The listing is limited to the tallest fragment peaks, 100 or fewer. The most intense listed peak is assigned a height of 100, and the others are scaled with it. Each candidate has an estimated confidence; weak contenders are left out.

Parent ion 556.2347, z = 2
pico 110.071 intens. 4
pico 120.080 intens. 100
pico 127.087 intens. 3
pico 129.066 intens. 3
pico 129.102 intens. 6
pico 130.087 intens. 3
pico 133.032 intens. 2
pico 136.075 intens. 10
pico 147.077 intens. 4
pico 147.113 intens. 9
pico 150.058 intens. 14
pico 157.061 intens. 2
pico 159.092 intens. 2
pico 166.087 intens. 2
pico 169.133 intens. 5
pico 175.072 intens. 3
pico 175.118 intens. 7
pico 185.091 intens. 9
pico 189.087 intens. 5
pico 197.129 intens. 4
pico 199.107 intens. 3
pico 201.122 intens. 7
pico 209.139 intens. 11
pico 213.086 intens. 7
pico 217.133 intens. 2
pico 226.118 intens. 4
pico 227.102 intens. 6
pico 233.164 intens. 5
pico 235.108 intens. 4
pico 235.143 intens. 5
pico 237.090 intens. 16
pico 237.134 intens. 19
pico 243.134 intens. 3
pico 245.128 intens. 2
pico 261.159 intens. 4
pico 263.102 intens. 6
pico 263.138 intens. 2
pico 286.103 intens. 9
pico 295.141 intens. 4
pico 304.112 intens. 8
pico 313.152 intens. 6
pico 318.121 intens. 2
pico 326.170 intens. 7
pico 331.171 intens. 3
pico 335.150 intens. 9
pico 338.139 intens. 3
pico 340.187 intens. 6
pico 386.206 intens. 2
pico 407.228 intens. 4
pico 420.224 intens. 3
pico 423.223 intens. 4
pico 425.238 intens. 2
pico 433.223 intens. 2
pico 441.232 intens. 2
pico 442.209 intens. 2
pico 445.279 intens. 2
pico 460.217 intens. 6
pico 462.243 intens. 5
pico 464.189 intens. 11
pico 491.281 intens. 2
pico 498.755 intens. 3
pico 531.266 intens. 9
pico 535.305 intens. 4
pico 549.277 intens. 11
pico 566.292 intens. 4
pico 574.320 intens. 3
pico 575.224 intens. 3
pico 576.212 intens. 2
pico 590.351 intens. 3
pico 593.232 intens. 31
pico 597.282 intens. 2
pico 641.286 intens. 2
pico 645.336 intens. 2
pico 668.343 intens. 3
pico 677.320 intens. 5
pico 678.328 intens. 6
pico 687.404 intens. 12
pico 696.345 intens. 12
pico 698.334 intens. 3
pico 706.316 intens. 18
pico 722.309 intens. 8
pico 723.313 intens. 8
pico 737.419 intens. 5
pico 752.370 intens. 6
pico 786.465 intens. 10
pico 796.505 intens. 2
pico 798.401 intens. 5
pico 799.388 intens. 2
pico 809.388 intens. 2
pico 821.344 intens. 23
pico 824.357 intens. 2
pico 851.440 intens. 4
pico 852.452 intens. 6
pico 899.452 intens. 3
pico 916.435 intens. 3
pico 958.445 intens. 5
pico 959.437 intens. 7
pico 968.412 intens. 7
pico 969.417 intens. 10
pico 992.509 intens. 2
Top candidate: SSEMPELTSM - favoured, 80%
Neutral mass: 1110.455 Da
Labelled peaks: a2+ 147.077 | y1+ 150.058 | b2-H2O+ 157.061 | b2+ 175.072 | y2+ 237.090 | b3-H2O+ 286.103 | b3+ 304.112 | y3+ 338.139 | y6+ 677.320

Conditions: Biological source: Homo sapiens. Conditions of this sample: material: colon biopsy tissue; clinical group: severe ulcerative colitis; treatment: none (no infliximab history). Proteolysis: trypsin. Setup: Orbitrap Exploris 480, HCD.